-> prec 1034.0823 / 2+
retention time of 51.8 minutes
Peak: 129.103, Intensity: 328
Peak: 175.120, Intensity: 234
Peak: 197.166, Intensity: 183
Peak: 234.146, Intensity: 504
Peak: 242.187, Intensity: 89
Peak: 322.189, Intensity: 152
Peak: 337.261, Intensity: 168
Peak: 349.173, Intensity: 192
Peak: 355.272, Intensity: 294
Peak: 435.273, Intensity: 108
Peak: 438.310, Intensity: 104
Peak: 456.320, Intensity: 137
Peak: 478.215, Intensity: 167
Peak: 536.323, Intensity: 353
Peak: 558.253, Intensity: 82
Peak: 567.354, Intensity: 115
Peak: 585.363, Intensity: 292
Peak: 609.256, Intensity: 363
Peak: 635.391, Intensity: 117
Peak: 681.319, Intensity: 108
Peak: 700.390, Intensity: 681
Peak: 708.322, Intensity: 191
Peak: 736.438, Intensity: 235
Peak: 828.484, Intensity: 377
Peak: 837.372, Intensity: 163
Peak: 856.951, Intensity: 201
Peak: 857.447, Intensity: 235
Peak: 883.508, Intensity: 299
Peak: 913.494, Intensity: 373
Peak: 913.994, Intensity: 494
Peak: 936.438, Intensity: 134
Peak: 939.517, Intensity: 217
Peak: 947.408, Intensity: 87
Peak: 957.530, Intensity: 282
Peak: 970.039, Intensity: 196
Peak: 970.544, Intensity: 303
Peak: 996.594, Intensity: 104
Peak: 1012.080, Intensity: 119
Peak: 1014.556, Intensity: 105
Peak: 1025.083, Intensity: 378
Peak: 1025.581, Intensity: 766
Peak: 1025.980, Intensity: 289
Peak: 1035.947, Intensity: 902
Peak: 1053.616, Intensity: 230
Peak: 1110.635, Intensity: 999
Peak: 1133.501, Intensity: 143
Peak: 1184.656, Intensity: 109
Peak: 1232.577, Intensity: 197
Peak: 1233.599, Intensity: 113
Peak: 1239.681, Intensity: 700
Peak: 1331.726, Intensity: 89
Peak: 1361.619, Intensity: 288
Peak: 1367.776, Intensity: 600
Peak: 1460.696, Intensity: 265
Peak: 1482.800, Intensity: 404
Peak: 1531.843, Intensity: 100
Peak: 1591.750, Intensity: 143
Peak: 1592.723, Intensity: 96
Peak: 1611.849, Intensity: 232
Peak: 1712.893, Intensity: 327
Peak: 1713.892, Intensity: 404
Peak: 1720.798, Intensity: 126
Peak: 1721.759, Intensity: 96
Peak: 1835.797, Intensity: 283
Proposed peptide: KLITEDKEGGLFTVTLFR, 0.99
Modified residues: none
Calculated mass: 2066.1412 Da
Mass error: +4.3 ppm
Share of listed intensity explained: 68%
Backbone bonds with an ion: 17 of 17
Protein match: V-type proton ATPase subunit C 2 (ATP6V1C2, Q8NEY4)
Protein positions: 213-230
Species: Homo sapiens
Observed mass: 2066.150 Da
Order taken from the database: none
Interpreted peaks:
- y1, 175.120
- b2, 242.187
- y2, 322.189
- b3-H2O, 337.261
- b3, 355.272
- y3, 435.273
- b4-H2O, 438.310
- b4, 456.320
- y4, 536.323
- b5-H2O, 567.354
- b5, 585.363
- y5, 635.391
- b6, 700.390
- y6, 736.438
- b7, 828.484
- y15^2, 856.951
- y15^2 isotope, 857.447
- y7, 883.508
- y16^2, 913.494
- y16^2 isotope, 913.994
- b8-H2O, 939.517
- b8, 957.530
- y17^2, 970.039
- y17^2 isotope, 970.544
- y8, 996.594
- b9, 1014.556
- prec-H2O^2, 1025.083
- prec-H2O^2 isotope, 1025.581
- y9, 1053.616
- y10, 1110.635
- b11, 1184.656
- y11, 1239.681
- b12, 1331.726
- y12, 1367.776
- y13, 1482.800
- b14, 1531.843
- y14, 1611.849
- y15, 1712.893
- y15 isotope, 1713.892

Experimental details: Organism(s): Homo sapiens. Ion dissociation was performed by HCD.